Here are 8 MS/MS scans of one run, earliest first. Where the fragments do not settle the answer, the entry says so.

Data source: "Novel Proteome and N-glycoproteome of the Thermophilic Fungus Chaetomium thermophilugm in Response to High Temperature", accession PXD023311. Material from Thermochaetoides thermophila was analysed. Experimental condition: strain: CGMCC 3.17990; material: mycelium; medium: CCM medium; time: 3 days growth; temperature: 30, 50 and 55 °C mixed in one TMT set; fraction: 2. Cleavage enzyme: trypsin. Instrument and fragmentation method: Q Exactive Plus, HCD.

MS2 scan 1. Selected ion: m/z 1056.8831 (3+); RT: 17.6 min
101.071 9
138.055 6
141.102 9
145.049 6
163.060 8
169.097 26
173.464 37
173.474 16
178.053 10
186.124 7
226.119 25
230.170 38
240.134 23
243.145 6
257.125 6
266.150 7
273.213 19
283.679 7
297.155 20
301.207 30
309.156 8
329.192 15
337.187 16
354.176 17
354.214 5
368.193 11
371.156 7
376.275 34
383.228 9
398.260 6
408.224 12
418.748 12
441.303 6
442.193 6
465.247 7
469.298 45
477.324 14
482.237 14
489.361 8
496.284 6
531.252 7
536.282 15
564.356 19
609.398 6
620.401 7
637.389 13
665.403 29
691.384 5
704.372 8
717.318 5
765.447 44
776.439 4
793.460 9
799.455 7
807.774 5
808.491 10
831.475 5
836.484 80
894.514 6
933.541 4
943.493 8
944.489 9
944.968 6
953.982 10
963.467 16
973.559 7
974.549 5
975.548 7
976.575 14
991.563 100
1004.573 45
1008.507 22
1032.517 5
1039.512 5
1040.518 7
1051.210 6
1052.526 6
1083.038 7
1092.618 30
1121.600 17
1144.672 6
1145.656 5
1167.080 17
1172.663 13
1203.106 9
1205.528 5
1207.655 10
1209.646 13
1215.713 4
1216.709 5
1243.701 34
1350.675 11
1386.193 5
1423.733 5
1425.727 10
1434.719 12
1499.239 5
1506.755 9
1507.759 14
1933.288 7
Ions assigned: 101.07: imm(Q), 141.10: int. PA-CO, 169.10: int. PA, 226.12: int. PQ, 230.17: intact tag, 240.13: int. APA, 257.13: int. QQ, 266.15: int. PAP, 273.21: a1, 297.16: int. PAQ, 301.21: b1, 337.19: int. PAPA, 354.18: int. PQQ, 368.19: int. APAQ, 376.28: y1, 398.26: b2, 408.22: int. PAPAA, 441.30: a3, 465.25: int. PAPAQ, 469.30: b3, 477.32: y2, 482.24: int. PQQQ, 496.28: y7 2+, 536.28: int. PAPAQA, 564.36: y3, 637.39: b5, 665.40: y4, 765.45: b6, 776.44: y5-NH3, 793.46: y5, 808.49: a7, 836.48: b7, 894.51: y6, 933.54: b8, 963.47: y15 2+, 973.56: y7-H2O, 976.58: a9, 991.56: y7, 1004.57: b9, 1051.21: p-NH3 3+, 1083.04: y18 2+, 1092.62: y8, 1144.67: a11, 1167.08: y20 2+, 1172.66: b11, 1215.71: a12, 1216.71: a12 iso1, 1243.70: b12, 1350.68: y24 2+, 1386.19: y25 2+, 1425.73: y26-H2O 2+, 1434.72: y26 2+
Putative IDs:
* (+229.16)-APAPAQAPAPAAPQQQSENTPTQTSTK(+229.16), carrying a sodium ion in place of a proton (+21.982 Da) at an undetermined site (high)
From protein: Uncharacterized protein (CTHT_0025970, G0S697)
Organism: Chaetomium thermophilum

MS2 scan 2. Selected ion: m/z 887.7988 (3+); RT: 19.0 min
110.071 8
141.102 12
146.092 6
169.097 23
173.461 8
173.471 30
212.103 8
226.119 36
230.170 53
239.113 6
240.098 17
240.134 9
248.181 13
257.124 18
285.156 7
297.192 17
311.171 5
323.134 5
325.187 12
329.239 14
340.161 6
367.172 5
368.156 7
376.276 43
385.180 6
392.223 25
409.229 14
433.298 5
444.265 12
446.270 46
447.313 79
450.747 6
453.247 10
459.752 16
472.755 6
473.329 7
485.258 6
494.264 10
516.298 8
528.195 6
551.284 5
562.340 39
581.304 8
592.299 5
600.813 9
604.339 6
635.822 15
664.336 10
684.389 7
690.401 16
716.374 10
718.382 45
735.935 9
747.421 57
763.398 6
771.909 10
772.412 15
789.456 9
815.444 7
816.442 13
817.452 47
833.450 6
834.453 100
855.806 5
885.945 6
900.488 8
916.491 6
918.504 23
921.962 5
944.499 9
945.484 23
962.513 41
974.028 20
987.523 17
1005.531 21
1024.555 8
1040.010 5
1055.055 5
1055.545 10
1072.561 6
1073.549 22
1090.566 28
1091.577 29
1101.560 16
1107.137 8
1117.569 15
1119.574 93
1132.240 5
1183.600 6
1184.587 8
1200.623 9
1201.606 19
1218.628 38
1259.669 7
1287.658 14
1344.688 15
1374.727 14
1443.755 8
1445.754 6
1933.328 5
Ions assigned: 226.12: int. PAG, 230.17: intact tag, 285.16: int. GVQ, 325.19: int. PAGV, 329.24: b1, 340.16: int. NPAG, 376.28: y1, 385.18: int. QQQ, 444.27: b2, 447.31: y2, 453.25: int. PAGVQ, 472.76: y7-H2O 2+, 562.34: y3, 581.30: int. PAGVQQ, 600.81: y9-H2O 2+, 690.40: y4, 716.37: b5, 747.42: y5, 763.40: y13-NH3 2+, 771.91: y13 2+, 772.41: y13 2+ iso1, 815.44: b6, 816.44: y6-H2O, 817.45: y6-H2O iso1, 834.45: y6, 916.49: b7, 944.50: y7-H2O, 945.48: y7-NH3, 962.51: y7, 1072.56: y8-H2O, 1073.55: y8-NH3, 1090.57: y8, 1091.58: y8 iso1, 1117.57: b9, 1200.62: y9-H2O, 1201.61: y9-NH3, 1218.63: y9, 1374.73: y11, 1445.75: y12
Putative IDs:
* (+229.16)-VN(+0.98)GTNVTSNPAGVQQQSGQDAK(+229.16) selected as M+2 (high)
From protein: Cation-transporting ATPase-like protein (CTHT_0032200, G0S4Z4)
Organism: Chaetomium thermophilum

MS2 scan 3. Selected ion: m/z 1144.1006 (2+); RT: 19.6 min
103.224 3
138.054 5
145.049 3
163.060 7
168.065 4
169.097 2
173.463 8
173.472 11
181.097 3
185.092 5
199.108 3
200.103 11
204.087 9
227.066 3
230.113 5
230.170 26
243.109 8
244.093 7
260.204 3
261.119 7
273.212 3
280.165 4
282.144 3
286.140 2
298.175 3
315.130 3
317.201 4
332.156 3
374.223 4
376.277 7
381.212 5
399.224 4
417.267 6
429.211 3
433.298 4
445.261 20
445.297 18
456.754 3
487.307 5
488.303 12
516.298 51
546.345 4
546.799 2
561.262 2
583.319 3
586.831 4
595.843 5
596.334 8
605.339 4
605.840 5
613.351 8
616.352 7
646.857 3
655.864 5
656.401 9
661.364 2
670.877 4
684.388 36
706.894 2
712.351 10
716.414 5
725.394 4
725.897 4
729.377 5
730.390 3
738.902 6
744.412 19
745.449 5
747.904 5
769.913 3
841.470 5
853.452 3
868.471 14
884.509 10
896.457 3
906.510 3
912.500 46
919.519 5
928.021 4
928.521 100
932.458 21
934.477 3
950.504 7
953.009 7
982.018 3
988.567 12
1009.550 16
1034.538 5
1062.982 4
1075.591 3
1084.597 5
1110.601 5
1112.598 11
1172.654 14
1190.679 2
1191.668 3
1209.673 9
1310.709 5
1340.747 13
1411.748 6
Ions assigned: 230.17: intact tag, 243.11: y2-H2O, 244.09: y2-NH3, 261.12: y2, 315.13: y3-NH3, 332.16: y3, 487.31: b2, 561.26: y6, 616.35: b3, 646.86: b10-H2O 2+, 655.86: b10 2+, 716.41: a4, 744.41: b4, 747.90: b12-H2O 2+, 841.47: b5, 884.51: a6, 912.50: b6, 1009.55: b7, 1110.60: b8, 1191.67: b9-H2O, 1209.67: b9, 1310.71: b10, 1411.75: b11
Putative IDs:
* (+229.16)-KEEQPAPTVTTTITTGAAQN (high)
* K(+229.16)EEQPAPTVTTTITTGAAQN (very low)
From protein: Uncharacterized protein (CTHT_0021640, G0S3L0)
Organism: Chaetomium thermophilum

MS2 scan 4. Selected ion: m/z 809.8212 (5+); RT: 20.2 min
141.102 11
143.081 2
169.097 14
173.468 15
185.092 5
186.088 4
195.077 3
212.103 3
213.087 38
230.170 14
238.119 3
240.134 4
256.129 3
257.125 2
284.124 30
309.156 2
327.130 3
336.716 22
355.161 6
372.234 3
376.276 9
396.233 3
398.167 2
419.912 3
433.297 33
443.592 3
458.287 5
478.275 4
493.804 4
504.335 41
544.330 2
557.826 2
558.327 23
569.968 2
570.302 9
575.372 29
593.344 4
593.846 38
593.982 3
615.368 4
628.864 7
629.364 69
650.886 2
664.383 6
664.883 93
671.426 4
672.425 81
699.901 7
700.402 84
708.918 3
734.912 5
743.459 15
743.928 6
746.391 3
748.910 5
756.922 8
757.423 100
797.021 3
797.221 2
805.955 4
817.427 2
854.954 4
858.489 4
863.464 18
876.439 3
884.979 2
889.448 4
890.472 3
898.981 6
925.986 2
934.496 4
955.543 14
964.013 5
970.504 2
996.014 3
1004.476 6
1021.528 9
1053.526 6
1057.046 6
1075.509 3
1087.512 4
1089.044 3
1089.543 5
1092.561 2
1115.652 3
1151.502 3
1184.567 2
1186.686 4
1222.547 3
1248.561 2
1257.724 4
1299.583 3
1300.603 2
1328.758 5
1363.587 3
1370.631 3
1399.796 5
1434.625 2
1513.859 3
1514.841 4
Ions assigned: 141.10: int. AP-CO, 143.08: int. AA, 169.10: int. AP, 185.09: int. PD-CO, 186.09: int. AN, 212.10: int. NP, 213.09: int. PD, 230.17: intact tag, 240.13: int. APA, 257.13: int. AAN, 284.12: int. PDA, 327.13: int. NPD, 336.72: y5 2+, 355.16: int. PDAA, 372.23: y6 2+, 376.28: y1, 398.17: int. ANPD, 433.30: y2, 458.29: b4 2+, 478.28: y8 2+, 493.80: b5 2+, 504.34: y3, 558.33: b6 2+, 575.37: y4, 593.85: b7 2+, 615.37: int. K(+229.16)QE, 629.36: b8 2+, 664.88: b9 2+, 672.43: y5, 700.40: b10 2+, 743.46: y6, 748.91: b11-NH3 2+, 757.42: b11 2+, 805.96: b12 2+, 854.95: b13-NH3 2+, 858.49: y7, 863.46: b13 2+, 890.47: b14-NH3 2+, 898.98: b14 2+, 925.99: b15-NH3 2+, 934.50: b15 2+, 955.54: y8, 964.01: y15-CH4SO 2+, 996.01: y15 2+, 1021.53: y16-CH4SO 2+, 1053.53: y16 2+, 1057.05: y17-CH4SO 2+, 1089.04: y17 2+, 1089.54: y17 2+ iso1, 1115.65: b6, 1186.69: b7, 1257.72: b8, 1328.76: b9, 1399.80: b10
Putative IDs:
* (+229.16)-AK(+229.16)QEAEAAAANPDAAAN(+0.98)GTK(+229.16)DEEM(+15.99)PDAPAAGK(+229.16) selected as M+1 (high)
From protein: Uncharacterized protein (CTHT_0029880, G0S8H3)
Organism: Chaetomium thermophilum

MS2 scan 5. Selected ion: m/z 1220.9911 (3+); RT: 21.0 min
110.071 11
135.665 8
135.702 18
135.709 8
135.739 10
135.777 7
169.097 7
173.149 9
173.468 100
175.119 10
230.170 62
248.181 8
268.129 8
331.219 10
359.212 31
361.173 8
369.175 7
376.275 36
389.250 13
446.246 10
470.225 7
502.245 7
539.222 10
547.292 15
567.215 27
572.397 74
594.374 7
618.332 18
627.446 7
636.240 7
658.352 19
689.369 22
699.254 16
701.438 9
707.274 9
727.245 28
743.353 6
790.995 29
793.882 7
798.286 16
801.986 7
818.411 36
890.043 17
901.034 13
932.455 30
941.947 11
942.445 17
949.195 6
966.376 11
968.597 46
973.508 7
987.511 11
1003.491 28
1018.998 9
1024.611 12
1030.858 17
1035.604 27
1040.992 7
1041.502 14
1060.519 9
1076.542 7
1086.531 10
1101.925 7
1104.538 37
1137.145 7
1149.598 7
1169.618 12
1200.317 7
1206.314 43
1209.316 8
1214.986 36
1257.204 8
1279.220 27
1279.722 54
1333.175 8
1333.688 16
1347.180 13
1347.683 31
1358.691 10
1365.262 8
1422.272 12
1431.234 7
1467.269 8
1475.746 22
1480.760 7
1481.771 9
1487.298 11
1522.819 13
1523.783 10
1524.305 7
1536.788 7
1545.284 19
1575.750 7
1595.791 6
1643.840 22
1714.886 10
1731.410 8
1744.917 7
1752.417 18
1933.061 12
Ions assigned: no ion series assigned
Putative IDs: no confident match

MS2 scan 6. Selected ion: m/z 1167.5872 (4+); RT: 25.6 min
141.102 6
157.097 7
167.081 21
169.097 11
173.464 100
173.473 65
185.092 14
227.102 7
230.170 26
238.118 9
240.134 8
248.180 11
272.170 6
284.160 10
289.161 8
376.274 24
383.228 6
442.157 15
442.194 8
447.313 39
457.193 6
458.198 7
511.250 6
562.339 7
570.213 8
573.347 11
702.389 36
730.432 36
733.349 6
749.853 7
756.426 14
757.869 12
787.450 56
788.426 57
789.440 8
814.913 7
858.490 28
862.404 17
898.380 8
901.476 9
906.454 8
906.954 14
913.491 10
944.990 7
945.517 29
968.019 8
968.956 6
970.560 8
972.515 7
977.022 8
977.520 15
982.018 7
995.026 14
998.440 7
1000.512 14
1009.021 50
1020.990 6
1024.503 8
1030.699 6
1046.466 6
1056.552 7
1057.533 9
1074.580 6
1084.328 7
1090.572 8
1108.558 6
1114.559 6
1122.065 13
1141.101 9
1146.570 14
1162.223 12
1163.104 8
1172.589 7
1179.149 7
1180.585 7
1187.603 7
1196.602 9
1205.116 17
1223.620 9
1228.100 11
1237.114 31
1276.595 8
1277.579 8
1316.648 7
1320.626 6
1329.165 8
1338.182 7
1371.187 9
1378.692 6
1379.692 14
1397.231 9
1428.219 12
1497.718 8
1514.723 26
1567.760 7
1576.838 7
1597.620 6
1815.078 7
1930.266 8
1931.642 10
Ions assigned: 141.10: int. PA-CO, 157.10: int. PS-CO, 167.08: int. PS-H2O, 169.10: int. PA, 185.09: int. PS, 227.10: int. EP, 230.17: intact tag, 284.16: int. PSV, 376.27: y1, 383.23: int. PSVV, 442.16: int. PDND, 442.19: int. PESQ, 447.31: y2, 457.19: int. PETE, 562.34: y3, 570.21: int. PDNDQ, 573.35: b3, 702.39: b4, 730.43: y5, 757.87: y13 2+, 787.45: y6, 788.43: b10 2+, 858.49: y7, 901.48: b12 2+, 906.45: y16 2+, 906.95: y16 2+ iso1, 913.49: b6, 944.99: b13 2+, 945.52: y8, 972.52: a7, 1000.51: b7, 1009.02: b14 2+, 1056.55: y9-NH3, 1057.53: b15 2+, 1122.07: b16 2+, 1172.59: b17 2+, 1228.10: b18-H2O 2+, 1237.11: b18 2+, 1316.65: y24-H2O 2+, 1320.63: b20-NH3 2+, 1329.17: b20 2+, 1378.69: b21 2+, 1428.22: b22 2+, 1497.72: y27 2+, 1514.72: y13
Putative IDs:
* (+229.16)-ETIEPNSM(+15.99)AK(+229.16)PESQPETEPSVVPSLPDNDQSAGPADAK(+229.16) selected as M+1 (very high)
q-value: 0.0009
From protein: BTB domain-containing protein (CTHT_0050450, G0SD17)
Organism: Chaetomium thermophilum

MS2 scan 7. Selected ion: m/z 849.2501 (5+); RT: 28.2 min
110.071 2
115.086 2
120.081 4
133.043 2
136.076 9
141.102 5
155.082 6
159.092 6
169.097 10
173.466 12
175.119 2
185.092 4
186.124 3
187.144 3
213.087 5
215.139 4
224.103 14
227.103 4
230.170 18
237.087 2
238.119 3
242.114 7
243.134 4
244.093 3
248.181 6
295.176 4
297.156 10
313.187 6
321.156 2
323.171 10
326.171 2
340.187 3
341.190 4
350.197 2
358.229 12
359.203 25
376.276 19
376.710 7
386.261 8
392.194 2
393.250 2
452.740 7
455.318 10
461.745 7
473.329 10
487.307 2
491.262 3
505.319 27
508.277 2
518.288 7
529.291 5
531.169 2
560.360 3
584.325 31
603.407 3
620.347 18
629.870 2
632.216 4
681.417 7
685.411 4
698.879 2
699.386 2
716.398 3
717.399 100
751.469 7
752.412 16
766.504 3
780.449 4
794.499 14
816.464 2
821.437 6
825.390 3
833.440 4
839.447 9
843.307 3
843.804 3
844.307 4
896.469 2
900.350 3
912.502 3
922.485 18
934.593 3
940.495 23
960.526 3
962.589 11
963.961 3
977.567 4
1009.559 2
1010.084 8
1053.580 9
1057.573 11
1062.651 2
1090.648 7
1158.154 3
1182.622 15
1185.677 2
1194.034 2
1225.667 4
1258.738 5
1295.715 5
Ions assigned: 141.10: int. PA-CO, 155.08: int. PG, 169.10: int. PA, 185.09: int. PD-CO, 187.14: int. TI-CO, 213.09: int. PD, 215.14: int. TI, 224.10: int. PGS-H2O, 227.10: int. PE, 230.17: intact tag, 242.11: int. PGS, 243.13: int. IE, 244.09: int. NE, 297.16: int. PAQ, 323.17: int. PAPG, 340.19: int. PEL, 350.20: y4-H2O 2+, 358.23: b1, 359.20: y4 2+, 376.28: y1, 455.32: int. PK(+229.16), 487.31: y2-H2O, 505.32: y2, 508.28: int. PELPA, 529.29: y8 2+, 584.33: b3, 620.35: y3, 681.42: int. PK(+229.16)PE, 699.39: y4-H2O, 717.40: y4, 751.47: int. PAQPK(+229.16), 752.41: b5, 794.50: int. PK(+229.16)PEL, 816.46: y5, 821.44: b6-H2O, 839.45: b6, 912.50: a7, 922.49: b7-H2O, 940.50: b7, 960.53: y7, 1010.08: y15 2+, 1053.58: b8, 1057.57: y8, 1158.15: y18 2+, 1182.62: b9, 1225.67: y10, 1295.72: b10
Putative IDs:
* (+229.16)-QPEPASTIELTDGDNEPAQPK(+229.16)PELPAPGSVPDEK(+229.16) selected as M+1 (very high)
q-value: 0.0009
From protein: Uncharacterized protein (CTHT_0069290, G0SHA3)
Organism: Chaetomium thermophilum

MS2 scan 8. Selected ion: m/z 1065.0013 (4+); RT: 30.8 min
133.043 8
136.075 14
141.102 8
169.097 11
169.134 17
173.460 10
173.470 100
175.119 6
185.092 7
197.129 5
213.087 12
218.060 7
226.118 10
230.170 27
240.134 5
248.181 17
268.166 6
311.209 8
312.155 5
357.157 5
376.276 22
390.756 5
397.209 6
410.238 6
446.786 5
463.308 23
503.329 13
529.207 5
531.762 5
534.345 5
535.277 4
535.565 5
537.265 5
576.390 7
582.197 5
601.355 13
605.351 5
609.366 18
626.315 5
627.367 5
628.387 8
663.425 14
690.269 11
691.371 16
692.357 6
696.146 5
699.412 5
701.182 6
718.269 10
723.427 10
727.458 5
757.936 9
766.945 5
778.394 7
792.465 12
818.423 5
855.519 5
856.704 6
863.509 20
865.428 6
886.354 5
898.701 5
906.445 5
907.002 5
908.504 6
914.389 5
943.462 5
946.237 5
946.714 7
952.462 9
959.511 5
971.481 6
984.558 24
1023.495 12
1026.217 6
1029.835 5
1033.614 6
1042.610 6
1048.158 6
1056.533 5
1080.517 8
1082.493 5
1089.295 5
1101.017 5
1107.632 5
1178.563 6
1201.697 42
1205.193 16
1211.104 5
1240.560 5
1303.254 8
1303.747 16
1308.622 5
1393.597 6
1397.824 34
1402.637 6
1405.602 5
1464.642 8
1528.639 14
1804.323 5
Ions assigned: 133.04: imm(C(cam)), 226.12: int. GAP, 230.17: intact tag, 268.17: int. VPA, 376.28: y1, 410.24: int. PAGLA, 463.31: y2, 535.28: b3, 576.39: y3, 601.36: y10 2+, 627.37: b5-CH4SO, 663.43: y4, 691.37: b5, 699.41: y12 2+, 778.39: b6, 792.47: y5, 863.51: y6, 865.43: b7, 952.46: b8, 1023.50: b9, 1033.61: y8, 1080.52: b10, 1201.70: y10, 1240.56: b11, 1393.60: b13-CH4SO, 1397.82: y12, 1464.64: b14-CH4SO, 1528.64: b14
Putative IDs:
* (+229.16)-M(+15.99)SAGVSSSAGC(+57.02)C(+57.02)GAPSSSSPAPSGC(+57.02)C(+57.02)GVPVPAGLAESLSK(+229.16) selected as M+1 (high)
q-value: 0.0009
From protein: Arsenite methyltransferase (CTHT_0041800, G0SAC6)
Organism: Chaetomium thermophilum